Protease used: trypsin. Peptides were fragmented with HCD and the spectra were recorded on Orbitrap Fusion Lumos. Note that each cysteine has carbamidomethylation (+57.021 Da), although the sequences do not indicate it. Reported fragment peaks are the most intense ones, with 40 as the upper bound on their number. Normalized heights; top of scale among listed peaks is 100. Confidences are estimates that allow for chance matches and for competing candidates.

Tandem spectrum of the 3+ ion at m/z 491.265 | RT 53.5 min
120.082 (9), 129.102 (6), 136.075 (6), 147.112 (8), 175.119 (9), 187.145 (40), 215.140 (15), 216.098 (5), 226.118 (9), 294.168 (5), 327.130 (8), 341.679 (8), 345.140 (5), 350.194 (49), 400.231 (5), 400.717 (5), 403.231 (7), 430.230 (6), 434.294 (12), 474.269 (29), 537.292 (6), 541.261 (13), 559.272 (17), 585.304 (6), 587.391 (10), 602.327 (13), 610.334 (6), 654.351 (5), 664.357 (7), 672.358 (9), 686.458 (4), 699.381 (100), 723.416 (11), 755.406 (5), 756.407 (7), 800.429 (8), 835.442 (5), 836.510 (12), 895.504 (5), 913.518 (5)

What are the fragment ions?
{"175.119": "y1", "403.231": "y3", "474.269": "y4", "602.327": "y5", "699.381": "y6", "350.194": "y6²⁺", "800.429": "y7", "400.717": "y7²⁺", "913.518": "y8", "215.140": "b2", "559.272": "b5", "672.358": "b6", "585.304": "y5-NH3", "341.679": "y6-NH3²⁺", "895.504": "y8-H2O", "541.261": "b5-H2O", "654.351": "b6-H2O", "187.145": "a2", "216.098": "internal SQ", "226.118": "internal PQ", "327.130": "internal ESQ-H2O", "345.140": "internal ESQ", "430.230": "internal SQLT"}

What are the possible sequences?
TLESQLTPQAVER
Estimated confidence: firm

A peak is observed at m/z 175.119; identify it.
The peak at m/z 175.119 is y1: the last residue (R), charge 1+.